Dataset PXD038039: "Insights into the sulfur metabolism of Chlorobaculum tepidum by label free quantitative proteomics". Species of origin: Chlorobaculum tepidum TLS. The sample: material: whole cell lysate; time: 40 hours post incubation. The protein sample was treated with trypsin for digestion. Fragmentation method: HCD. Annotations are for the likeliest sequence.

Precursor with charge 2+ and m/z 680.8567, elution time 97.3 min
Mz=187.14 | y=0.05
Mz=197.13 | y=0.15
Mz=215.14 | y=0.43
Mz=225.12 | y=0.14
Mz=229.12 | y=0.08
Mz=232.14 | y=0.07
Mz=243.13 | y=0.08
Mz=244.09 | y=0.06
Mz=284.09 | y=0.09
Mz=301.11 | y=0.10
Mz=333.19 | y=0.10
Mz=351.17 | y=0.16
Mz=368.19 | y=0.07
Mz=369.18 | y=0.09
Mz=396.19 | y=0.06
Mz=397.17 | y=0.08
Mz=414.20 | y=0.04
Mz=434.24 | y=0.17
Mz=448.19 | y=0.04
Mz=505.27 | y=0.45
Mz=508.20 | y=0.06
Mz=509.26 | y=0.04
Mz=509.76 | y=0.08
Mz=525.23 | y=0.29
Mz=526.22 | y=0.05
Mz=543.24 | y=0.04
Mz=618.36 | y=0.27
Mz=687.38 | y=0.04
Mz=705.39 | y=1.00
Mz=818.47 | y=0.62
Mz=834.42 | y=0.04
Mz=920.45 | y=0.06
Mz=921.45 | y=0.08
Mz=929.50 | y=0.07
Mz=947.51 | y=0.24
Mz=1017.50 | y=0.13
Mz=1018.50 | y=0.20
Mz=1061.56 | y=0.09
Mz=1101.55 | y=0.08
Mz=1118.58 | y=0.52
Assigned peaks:
mz,ion
232.14,y2
333.19,y3
434.24,y4
505.27,y5
618.36,y6
705.39,y7
818.47,y8
947.51,y9
1061.56,y10
1118.58,y11
243.13,b2
414.20,b4
543.24,b5
687.38,y7-H2O
929.50,y9-H2O
1101.55,y11-NH3
225.12,b2-H2O
396.19,b4-H2O
397.17,b4-NH3
525.23,b5-H2O
526.22,b5-NH3
215.14,a2
244.09,NE internal
301.11,GNE internal
Top candidate: ELGNELSIATTGR
Confidence in the match: 99%
Modifications: none
Molecular formula: C56H97N17O22
Precursor error: -0.4 ppm
Neutral mass: 1359.699 Da
Order taken from the database: E1-L2, G12-R13